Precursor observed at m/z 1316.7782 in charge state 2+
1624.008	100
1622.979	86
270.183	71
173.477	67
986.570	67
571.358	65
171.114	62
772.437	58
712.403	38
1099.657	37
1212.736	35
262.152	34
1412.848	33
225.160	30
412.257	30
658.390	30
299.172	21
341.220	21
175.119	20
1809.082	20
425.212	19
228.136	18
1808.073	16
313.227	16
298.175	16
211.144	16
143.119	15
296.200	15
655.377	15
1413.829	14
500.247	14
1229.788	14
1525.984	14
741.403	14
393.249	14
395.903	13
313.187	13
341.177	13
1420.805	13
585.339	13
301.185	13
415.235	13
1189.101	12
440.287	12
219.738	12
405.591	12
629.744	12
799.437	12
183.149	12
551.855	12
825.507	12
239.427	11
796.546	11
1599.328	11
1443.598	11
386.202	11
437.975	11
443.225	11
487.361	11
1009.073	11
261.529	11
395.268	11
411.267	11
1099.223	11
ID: VAVLGASGGIGQPLSLLLK(+86.04)NSPLVSR, probability 0.90
Modifications: hydroxyisobutyrylation on K19; Formula: C118H206N32O35; Precursor mass error: +3.6 ppm; Share of listed intensity explained: 55%; Organism: Mus musculus; Precursor neutral mass: 2631.542 Da; Order not fixed by the main ion series: V1-A2, L4-G5, A6-G8, G11-Q12, P13-L14, S15-L16, P22-V24
Labelled peaks:
1624.008	100 ?
1622.979	86 y14
270.183	71 b3
173.477	67 ?
986.570	67 y8
571.358	65 y5
171.114	62 b2
772.437	58 y7
712.403	38 b9
1099.657	37 y9
1212.736	35 y10
262.152	34 y2
1412.848	33 y12
225.160	30 ?
412.257	30 ?
658.390	30 y6
299.172	21 internal IGQ
341.220	21 internal AVLG
175.119	20 y1
1809.082	20 y16 13C
425.212	19 ?
228.136	18 internal GGI
1808.073	16 y16
313.227	16 ?
298.175	16 internal PLS
211.144	16 internal PL
143.119	15 a2
296.200	15 ?
655.377	15 b8
1413.829	14 ?
500.247	14 ?
1229.788	14 ?
1525.984	14 ?
741.403	14 ?
393.249	14 ?
395.903	13 ?
313.187	13 ?
341.177	13 ?
1420.805	13 b16
585.339	13 ?
301.185	13 ?
415.235	13 ?
1189.101	12 ?
440.287	12 b5
219.738	12 ?
405.591	12 ?
629.744	12 ?
799.437	12 ?
183.149	12 internal PL-CO
551.855	12 ?
825.507	12 ?
239.427	11 ?
796.546	11 ?
1599.328	11 ?
1443.598	11 ?
386.202	11 ?
437.975	11 ?
443.225	11 ?
487.361	11 ?
1009.073	11 ?
261.529	11 ?
395.268	11 ?
411.267	11 ?
1099.223	11 ?

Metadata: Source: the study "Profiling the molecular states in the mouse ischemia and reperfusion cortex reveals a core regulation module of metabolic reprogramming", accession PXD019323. Taxon: Mus musculus. The study examines how lactate accumulating during the ischemia stage of ischemic stroke affects brain injury through protein lysine lactylation. Label-free proteome and lactylproteome profiling compared mouse ischemic cortex from sham mice, mice after 6 h ischemia, and mice after 1.5 h ischemia plus 24 h reperfusion, with three replicates per group. Enzyme used for proteolysis: trypsin. Measured on Q Exactive Plus (HCD).